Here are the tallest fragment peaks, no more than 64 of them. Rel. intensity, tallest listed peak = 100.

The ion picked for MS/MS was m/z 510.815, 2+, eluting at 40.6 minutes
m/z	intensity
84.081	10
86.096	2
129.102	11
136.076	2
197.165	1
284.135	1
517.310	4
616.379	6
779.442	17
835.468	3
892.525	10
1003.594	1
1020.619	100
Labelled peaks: 1020.619 parent, 779.442 y7, 84.081 K-NH3 immonium, 892.525 y8, 616.379 y6, 517.310 y5, 86.096 L/I immonium, 136.076 Y immonium
Match: KLYVGSRVV (prob. 95%)
PTMs: none; Chemical formula: C47H81N13O12; Monoisotopic mass: 1019.6128 Da; Share of listed intensity explained: 89%; Bond coverage: 4 of 8; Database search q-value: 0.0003; From protein: Histone-lysine N-methyltransferase SETDB1 (SETDB1, Q15047); Position in protein: 257-265

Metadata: Sample from Homo sapiens. Conditions of this sample: run type: fraction series; strain: SK-N-MC expressing HLA-A*02:01; material: cells; health: Ewing sarcoma; treatment: untreated; extract: HLA class I peptides (bb7.2 immunoprecipitation); fraction: 7. No protease digestion was performed before the peptides were measured. The instrument in this experiment was Orbitrap Fusion.